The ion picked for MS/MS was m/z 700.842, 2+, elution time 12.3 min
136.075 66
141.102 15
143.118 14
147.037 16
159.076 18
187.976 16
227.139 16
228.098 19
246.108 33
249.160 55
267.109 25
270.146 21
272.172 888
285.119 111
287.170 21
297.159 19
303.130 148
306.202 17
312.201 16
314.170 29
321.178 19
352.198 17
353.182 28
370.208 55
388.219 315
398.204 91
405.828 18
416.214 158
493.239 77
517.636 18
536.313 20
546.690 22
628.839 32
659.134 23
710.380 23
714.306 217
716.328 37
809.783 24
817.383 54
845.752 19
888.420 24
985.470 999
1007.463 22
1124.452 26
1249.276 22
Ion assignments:
mz,ion
272.172,y2
716.328,y8
817.383,y9
888.420,y10
985.470,y11
493.239,y11^2+
159.076,b2
246.108,b3
303.130,b4
416.214,b5
228.098,b3-18
285.119,b4-18
398.204,b5-18
388.219,a5
270.146,internal PAT
Match: TGSGIPATGGGTGDPR (secure)
Mods: none | Molecular formula: C56H93N19O23 | Calculated mass: 1399.6692 Da | Backbone bonds with an ion: 8 of 15 | Species: Rattus norvegicus | Precursor neutral mass: 1399.669 Da

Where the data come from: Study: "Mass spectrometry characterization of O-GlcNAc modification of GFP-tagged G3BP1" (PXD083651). The study covers Homo sapiens and Rattus norvegicus. The sample: strain: H9c2; material: cardiomyoblast cells, GFP-Trap eluate gel band; genotype: overexpression of human EGFP-G3BP1 (adenovirus); dose: MOI 50; time: 24 h after transduction; medium: DMEM with 10% fetal bovine serum; extract: GFP-Trap pull-down, in-gel trypsin digest; fraction: gel bands a-b (~79 kDa doublet). The digest was prepared with trypsin. Peptides were fragmented with HCD and the spectra were recorded on Orbitrap Fusion Lumos.